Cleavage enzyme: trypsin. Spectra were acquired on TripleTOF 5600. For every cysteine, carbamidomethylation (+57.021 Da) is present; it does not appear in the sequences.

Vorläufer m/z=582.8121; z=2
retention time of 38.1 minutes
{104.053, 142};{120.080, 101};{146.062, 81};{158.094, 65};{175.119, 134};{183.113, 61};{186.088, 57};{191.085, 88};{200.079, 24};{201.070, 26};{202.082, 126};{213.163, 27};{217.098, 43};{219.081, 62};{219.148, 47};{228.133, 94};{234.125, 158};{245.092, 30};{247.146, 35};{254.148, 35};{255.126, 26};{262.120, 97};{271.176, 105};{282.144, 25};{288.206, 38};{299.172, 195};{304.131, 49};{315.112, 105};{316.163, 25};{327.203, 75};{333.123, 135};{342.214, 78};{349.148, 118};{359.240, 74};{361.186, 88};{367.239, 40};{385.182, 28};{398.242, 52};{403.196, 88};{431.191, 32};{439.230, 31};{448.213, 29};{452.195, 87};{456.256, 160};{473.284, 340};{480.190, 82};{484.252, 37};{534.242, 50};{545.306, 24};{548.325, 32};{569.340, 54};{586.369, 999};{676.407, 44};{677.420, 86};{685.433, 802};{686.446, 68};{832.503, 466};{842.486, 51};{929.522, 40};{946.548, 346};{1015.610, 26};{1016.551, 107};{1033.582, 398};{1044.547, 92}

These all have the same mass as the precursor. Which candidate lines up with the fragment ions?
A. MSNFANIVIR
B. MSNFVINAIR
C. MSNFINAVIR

The answer is B. The number of matched b and y ions is 9 for A, 12 for B and 9 for C.

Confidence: confident, 99%
Labelled peaks: 175.119 y1, 288.206 y2, 359.240 y3, 473.284 y4, 586.369 y5, 685.433 y6, 832.503 y7, 946.548 y8, 1033.582 y9, 219.081 b2, 333.123 b3, 480.190 b4, 158.094 y1-NH3, 271.176 y2-NH3, 342.214 y3-NH3, 456.256 y4-NH3, 569.340 y5-NH3, 929.522 y8-NH3, 1016.551 y9-NH3, 201.070 b2-H2O, 315.112 b3-H2O, 191.085 a2, 452.195 a4, 186.088 internal NA, 202.082 internal SN, 219.148 internal FV-CO, 228.133 internal IN, 234.125 internal NF-CO, 247.146 internal FV, 262.120 internal NF, 299.172 internal INA, 327.203 internal VIN, 349.148 internal SNF, 361.186 internal NFV, 398.242 internal VINA, 104.053 imm. M, 120.080 imm. F